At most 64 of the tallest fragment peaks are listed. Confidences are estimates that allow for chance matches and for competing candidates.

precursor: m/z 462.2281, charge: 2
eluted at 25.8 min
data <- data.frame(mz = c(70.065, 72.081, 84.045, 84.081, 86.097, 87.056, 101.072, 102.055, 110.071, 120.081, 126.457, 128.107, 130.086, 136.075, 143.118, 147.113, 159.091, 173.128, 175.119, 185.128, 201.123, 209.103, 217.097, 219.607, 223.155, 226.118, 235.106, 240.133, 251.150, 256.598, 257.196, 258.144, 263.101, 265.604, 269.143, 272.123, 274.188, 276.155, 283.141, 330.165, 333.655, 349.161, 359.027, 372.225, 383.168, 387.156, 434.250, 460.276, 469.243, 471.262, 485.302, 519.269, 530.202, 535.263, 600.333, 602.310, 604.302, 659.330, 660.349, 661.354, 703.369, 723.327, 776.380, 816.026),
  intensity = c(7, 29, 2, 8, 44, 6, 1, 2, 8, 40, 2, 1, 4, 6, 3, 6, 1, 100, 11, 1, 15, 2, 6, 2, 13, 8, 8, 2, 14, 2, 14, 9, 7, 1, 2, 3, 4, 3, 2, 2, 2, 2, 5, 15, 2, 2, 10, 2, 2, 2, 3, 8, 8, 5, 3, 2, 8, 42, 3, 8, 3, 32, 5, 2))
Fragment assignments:
y1 175.119
y2 274.188
y4 535.263
y5^2 333.655
y6 723.327
b2 201.123
b3 258.144
y5-64 602.310
y6-64 659.330
b3-18 240.133
a2 173.128
immonium V 72.081
immonium L/I 86.097
immonium N 87.056
Best match: SLGMNM(ox)VR
Estimated confidence: 0.50
Also possible: SLGM(ox)NMVR 0.40
Organism: Sordaria macrospora
Neutral mass: 922.442 Da
Likely also present: AHSSM(ox)VGVDLPQK/3 at m/z 462.23, with y1 147.113, b2 209.103, y3 372.225, b4 383.168, b5 530.202, y5 600.333

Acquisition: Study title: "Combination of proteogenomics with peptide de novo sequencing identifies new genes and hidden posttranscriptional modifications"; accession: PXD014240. Sample species: Sordaria macrospora. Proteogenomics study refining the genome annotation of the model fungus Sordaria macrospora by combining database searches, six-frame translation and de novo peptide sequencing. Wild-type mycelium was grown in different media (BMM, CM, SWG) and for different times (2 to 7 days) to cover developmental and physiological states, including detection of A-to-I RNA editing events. The proteins had been digested by trypsin.